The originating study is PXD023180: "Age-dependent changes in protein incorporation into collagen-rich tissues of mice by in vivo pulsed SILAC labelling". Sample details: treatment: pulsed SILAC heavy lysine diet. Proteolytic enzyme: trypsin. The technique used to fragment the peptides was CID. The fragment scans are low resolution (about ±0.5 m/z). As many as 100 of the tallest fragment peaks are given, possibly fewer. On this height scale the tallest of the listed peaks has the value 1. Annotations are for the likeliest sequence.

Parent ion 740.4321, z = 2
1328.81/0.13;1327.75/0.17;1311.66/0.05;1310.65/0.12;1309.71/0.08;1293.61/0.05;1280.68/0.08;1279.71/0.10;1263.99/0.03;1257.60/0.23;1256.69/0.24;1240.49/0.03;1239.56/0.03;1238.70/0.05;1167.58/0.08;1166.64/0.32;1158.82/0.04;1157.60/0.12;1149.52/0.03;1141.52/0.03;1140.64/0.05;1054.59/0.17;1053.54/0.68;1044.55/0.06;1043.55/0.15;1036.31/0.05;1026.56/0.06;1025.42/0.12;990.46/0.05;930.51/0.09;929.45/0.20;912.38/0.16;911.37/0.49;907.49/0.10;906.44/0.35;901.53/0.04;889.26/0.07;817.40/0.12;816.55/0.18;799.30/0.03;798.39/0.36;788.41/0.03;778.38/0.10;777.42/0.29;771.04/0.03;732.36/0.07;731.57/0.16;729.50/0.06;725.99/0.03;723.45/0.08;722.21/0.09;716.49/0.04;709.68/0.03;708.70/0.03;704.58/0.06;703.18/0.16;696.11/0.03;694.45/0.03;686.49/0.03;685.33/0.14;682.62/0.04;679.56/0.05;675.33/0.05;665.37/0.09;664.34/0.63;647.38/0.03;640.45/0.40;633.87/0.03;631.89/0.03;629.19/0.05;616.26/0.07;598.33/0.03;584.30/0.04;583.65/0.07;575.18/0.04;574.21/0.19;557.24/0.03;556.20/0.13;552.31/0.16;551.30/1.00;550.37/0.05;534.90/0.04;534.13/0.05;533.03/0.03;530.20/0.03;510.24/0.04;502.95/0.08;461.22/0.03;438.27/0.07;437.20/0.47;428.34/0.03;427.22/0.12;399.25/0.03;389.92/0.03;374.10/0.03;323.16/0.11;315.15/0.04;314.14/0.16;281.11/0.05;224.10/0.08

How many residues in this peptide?
Peptide length = 13 residues.

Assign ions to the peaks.
y2+ = 224.10, y3+ = 323.16, y4+ = 437.20, y5+ = 551.30, y6+ = 664.34, y7+ = 777.42, y8+ = 906.44, y9+ = 1053.54, y10+ = 1166.64, y11+ = 1279.71, y11++ = 640.45, b3+ = 314.14, b4+ = 427.22, b5+ = 574.21, b6+ = 703.18, b8+ = 929.45, b9+ = 1043.55, b10+ = 1157.60, b11+ = 1256.69, b12+ = 1327.75, y6-NH3+ = 647.38, y10-NH3+ = 1149.52, b5-H2O+ = 556.20, b6-H2O+ = 685.33, b7-H2O+ = 798.39, b8-H2O+ = 911.37, b9-H2O+ = 1025.42, b11-H2O+ = 1238.70, b12-H2O+ = 1309.71, b12-NH3+ = 1310.65, a4+ = 399.25, a6+ = 675.33, a7+ = 788.41, precursor-H2O++ = 731.57, b4+ M+1 = 428.34, y4+ M+1 = 438.27, y5+ M+1 = 552.31, b5+ M+1 = 575.18, y6+ M+1 = 665.37, b6-H2O+ M+1 = 686.49, y7+ M+1 = 778.38, b7-H2O+ M+1 = 799.30, y8+ M+1 = 907.49, b8-H2O+ M+1 = 912.38, b8+ M+1 = 930.51, b9+ M+1 = 1044.55, y9+ M+1 = 1054.59, y10+ M+1 = 1167.58, b11+ M+1 = 1257.60, y11+ M+1 = 1280.68, b12-NH3+ M+1 = 1311.66, b12+ M+1 = 1328.81

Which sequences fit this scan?
TVLIM[+15.9949]ELINNVAK[+6.0201]
Certainty: almost certain

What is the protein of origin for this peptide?
ATP synthase F(1) complex catalytic subunit beta, mitochondrial (Atp5f1b, P56480), residues 213 to 225.

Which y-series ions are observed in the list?
y2, y3, y4, y5, y6, y7, y8, y9, y10 and y11.